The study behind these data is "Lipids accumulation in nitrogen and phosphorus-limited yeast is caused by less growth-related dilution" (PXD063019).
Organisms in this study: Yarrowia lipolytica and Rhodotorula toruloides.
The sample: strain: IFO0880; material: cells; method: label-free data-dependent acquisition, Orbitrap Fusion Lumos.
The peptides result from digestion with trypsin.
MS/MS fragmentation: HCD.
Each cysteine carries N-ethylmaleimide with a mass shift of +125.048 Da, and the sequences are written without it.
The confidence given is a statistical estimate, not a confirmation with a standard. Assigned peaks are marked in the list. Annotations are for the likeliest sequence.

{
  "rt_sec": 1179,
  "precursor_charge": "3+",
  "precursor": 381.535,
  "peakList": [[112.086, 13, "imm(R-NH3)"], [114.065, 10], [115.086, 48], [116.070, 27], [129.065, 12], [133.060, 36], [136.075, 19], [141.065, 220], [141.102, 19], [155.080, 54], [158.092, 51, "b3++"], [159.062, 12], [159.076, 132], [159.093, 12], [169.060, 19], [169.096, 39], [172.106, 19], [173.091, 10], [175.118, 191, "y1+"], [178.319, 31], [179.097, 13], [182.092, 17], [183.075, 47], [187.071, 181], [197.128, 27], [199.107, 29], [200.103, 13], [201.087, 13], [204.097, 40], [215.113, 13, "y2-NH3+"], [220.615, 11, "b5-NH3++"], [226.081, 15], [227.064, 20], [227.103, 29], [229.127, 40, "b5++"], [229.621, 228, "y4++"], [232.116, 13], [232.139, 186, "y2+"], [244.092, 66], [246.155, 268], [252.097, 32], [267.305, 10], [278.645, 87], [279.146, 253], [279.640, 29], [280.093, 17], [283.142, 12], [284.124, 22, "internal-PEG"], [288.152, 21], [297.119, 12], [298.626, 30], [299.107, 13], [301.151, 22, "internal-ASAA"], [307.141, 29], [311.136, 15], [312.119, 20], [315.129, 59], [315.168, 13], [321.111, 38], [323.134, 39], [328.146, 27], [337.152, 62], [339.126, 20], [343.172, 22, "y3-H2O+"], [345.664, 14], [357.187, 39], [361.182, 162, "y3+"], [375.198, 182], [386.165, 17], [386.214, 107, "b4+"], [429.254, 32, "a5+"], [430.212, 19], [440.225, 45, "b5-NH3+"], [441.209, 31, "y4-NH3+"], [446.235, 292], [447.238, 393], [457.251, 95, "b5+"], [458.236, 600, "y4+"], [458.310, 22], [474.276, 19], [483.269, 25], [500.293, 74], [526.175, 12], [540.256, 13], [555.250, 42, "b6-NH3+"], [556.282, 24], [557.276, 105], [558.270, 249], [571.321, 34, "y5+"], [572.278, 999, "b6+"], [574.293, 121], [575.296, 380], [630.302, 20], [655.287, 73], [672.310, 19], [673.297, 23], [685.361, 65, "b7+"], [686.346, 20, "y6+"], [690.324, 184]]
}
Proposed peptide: RASAADLPEGR (99%)
Molecular formula: C46H79N17O17; Calculated monoisotopic mass: 1141.5840 Da; Protein match: Large ribosomal subunit protein mL59 domain-containing protein (FGENESH: predicted gene_1.215, A0A0K3C462); Organism: Rhodotorula toruloides